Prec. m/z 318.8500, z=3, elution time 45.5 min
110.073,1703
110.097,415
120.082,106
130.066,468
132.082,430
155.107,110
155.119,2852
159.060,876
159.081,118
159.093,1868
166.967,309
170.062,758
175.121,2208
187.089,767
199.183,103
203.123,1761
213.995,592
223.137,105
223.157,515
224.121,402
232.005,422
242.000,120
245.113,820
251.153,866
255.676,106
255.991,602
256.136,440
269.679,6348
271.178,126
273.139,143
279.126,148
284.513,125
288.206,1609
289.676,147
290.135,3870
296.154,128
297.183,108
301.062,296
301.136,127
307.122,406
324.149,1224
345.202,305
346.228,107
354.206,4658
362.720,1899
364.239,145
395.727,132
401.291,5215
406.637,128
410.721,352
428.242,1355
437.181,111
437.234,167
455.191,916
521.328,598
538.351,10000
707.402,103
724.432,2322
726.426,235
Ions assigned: 175.121: y1 +R, 288.206: y2 +L, 401.291: y3 +L, 538.351: y4 +H, 269.679: y4(2+), 724.432: y5 +W, 362.720: y5(2+), 428.242: y6(2+) +M, 271.178: y2-NH3, 521.328: y4-NH3, 707.402: y5-NH3, 354.206: y5-NH3(2+), 203.123: a2, 223.157: internal-HL-CO, 251.153: internal-HL, 296.154: internal-WH-CO, 324.149: internal-WH, 364.239: internal-HLL, 437.234: internal-WHL, 455.191: internal-MWH, 110.073: imm. H, 159.093: imm. W
Call: VMWHLLR, probability 99%
Modifications: none
Cleavages seen: 6 of 6
Neutral mass: 953.528 Da
Stretches of unproven order: none

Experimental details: This sample is of Homo sapiens origin. Digestion protease: trypsin. MS2 fragmentation method: HCD.